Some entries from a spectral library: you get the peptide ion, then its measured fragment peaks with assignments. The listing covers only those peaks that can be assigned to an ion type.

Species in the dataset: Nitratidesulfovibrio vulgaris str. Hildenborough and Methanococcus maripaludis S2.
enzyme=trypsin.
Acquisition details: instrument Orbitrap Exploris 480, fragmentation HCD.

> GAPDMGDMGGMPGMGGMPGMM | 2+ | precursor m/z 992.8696
1550.5613 (6) b17
1419.5178 (6) b16
1305.4669 (3) b14
1174.4385 (3) b13
1020.3591 (12) b11
1002.3495 (8) b11-H2O
965.3729 (39) y10
889.3242 (5) b10
775.2801 (3) b8
566.2118 (5) y5
531.2062 (19) int PGMGGM
516.1764 (13) int PDMGD
435.1740 (100) y4
400.1672 (5) int PGMGG
338.1201 (4) y3
286.1224 (25) int GMP
281.0994 (15) y2
213.0875 (6) int PD
189.0698 (3) int MG
155.0818 (26) int PG
150.0586 (6) y1
104.0530 (13) Imm-M
Confidence: 99%

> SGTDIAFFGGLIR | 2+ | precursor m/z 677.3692
1108.6215 (13) y10
993.5928 (17) y9
880.5079 (100) y8
809.4705 (58) y7
692.3316 (2) b7
674.3144 (2) b7-H2O
668.3610 (1) precursor-H2O^2
662.4011 (32) y6
645.3708 (1) y6-NH3
545.2578 (4) b6
527.2461 (6) b6-H2O
517.2641 (3) a6
515.3323 (22) y5
474.2210 (7) b5
458.3118 (4) y4
456.2101 (7) b5-H2O
446.2267 (13) a5
401.2077 (1) int TDIA
361.1367 (29) b4
343.1263 (15) b4-H2O
330.1700 (2) int TDI
312.1584 (1) int TDI-H2O
300.1573 (2) int DIA
288.2046 (2) y2
274.1040 (2) int GTD
256.0955 (1) int GTD-H2O
246.1098 (6) b3
229.1196 (2) int DI
228.0988 (3) b3-H2O
218.1162 (2) a3
217.0831 (4) int TD
201.1243 (5) int DI-CO
199.0721 (3) int TD-H2O
185.1312 (2) int IA
175.1197 (6) y1
159.0785 (1) int GT
145.0613 (6) b2
120.0813 (4) Imm-F
Confidence: 99%

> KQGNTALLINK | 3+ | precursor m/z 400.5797
713.3974 (23) b7
696.3745 (6) b7-NH3
695.3880 (7) b7-H2O
671.4468 (10) y6
600.4089 (89) y5
600.3067 (55) b6
583.2858 (18) b6-NH3
582.3024 (16) b6-H2O
529.2748 (99) b5
512.2524 (26) b5-NH3
511.2644 (59) b5-H2O
501.2784 (4) a5
487.3258 (99) y4
428.2275 (20) b4
411.2005 (15) b4-NH3
374.2414 (85) y3
357.2134 (6) y3-NH3
341.2213 (8) int LIN
340.2588 (5) int LLI
300.7078 (4) y5^2
291.6547 (8) b6-H2O^2
265.1418 (12) b5^2
261.1568 (100) y2
257.1632 (5) b2
256.1360 (23) b5-H2O^2
244.1655 (9) y4^2
244.1295 (21) y2-NH3
243.1472 (11) y2-H2O
240.1354 (6) b2-NH3
228.1353 (9) int IN
227.1763 (36) int LL
199.1812 (34) int LL-CO
185.1292 (5) int AL
157.1342 (5) int AL-CO
147.1133 (20) y1
130.0868 (6) y1-NH3
129.1027 (39) y1-H2O
101.0719 (4) Imm-Q
Confidence: 99%